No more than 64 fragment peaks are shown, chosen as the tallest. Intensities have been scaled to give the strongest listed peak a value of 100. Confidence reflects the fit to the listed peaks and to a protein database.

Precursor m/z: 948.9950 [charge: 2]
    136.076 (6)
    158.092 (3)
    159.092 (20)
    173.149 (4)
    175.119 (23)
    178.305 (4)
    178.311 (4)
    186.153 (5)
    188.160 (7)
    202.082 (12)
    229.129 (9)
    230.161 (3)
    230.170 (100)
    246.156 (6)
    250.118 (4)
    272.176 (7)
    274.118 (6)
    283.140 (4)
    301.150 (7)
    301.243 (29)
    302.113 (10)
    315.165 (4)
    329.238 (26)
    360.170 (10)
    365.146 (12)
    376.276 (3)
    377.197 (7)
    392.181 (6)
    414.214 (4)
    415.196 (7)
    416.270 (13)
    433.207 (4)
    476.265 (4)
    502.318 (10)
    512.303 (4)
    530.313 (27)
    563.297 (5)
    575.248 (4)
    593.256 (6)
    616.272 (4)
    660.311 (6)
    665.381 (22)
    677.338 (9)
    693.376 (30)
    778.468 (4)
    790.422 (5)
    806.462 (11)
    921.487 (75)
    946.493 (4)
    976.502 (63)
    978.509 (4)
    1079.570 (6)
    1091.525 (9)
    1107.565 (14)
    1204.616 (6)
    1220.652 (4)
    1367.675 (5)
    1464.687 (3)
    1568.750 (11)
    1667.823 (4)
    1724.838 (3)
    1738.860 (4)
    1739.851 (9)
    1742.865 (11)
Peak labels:
136.076 immonium Y
158.092 y1-NH3
159.092 immonium W
175.119 y1
202.082 internal SN
229.129 y2-NH3
230.170 whole tag
246.156 y2
274.118 internal DW-CO
283.140 internal NSV-H2O
301.150 internal NSV
301.243 a1
302.113 internal DW
315.165 internal INS
329.238 b1
360.170 y3-NH3
365.146 internal SNY
377.197 y3
392.181 internal YID
414.214 internal WIN
415.196 internal IDW
416.270 b2
476.265 y4
502.318 a3
512.303 b3-H2O
530.313 b3
563.297 y5
660.311 y6-NH3
665.381 a4
677.338 y6
693.376 b4
778.468 a5
790.422 y7
806.462 b5
921.487 b6
976.502 y8
1079.570 a7
1091.525 y9
1107.565 b7
1204.616 y10
1220.652 b8
1367.675 y11
1464.687 y12-NH3
1568.750 y13
Candidates, best first:
1) [TMT6plex]-VSNYIDWINSVMAR (prob. 0.99)
Mods: a TMT 6/10/11-plex tag on the N-terminus
Elemental formula: C82[13C]4H134N21[15N]O24S
Precursor error: -0.6 ppm
Matched intensity: 87%
Bond coverage: 13 of 13
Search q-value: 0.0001
Protein: Chymotrypsin-like elastase family member 2A (Cela2a, P05208)
Taxon: Mus musculus
Observed mass: 1895.975 Da
Order taken from the database: none

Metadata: Derived from Mus musculus. Gnotobiotic mice were colonized with a bacterial consortium, a fungal consortium, both, or kept germ-free to study how gut fungi change the host proteome. Jejunal tissue was analysed with TMT 6-plex labelling, with several samples mixed in each run. Recorded for this sample: material: jejunal tissue. The peptides result from digestion with trypsin. Run on Orbitrap Fusion Lumos, fragmented with HCD.